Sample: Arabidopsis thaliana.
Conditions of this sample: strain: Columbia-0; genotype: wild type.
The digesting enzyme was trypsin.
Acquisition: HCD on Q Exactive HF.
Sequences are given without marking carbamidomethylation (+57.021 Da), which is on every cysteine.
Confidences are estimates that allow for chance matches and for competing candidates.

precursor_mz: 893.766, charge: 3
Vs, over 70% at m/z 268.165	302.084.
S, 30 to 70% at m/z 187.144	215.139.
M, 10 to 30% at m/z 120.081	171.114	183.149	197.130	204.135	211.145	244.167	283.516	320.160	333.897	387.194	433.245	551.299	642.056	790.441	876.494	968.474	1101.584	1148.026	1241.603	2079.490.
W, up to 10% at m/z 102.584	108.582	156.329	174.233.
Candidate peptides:
#1 LTAVDLM(+15.99)AYSHMDNPQSPDFLLGK - very low, 30%
#2 LTAVDLMAYSHM(+15.99)DNPQSPDFLLGK - very low, 30%
Observed mass: 2678.276 Da
Fragment matches under the best match:
b3-H2O	268.17
b2	215.14
a2	187.14
Imm-F	120.08
y20²⁺	1148.03
y8	876.49
y10	1101.58
y2	204.14
y10²⁺	551.30
b2-H2O	197.13
AV internal	171.11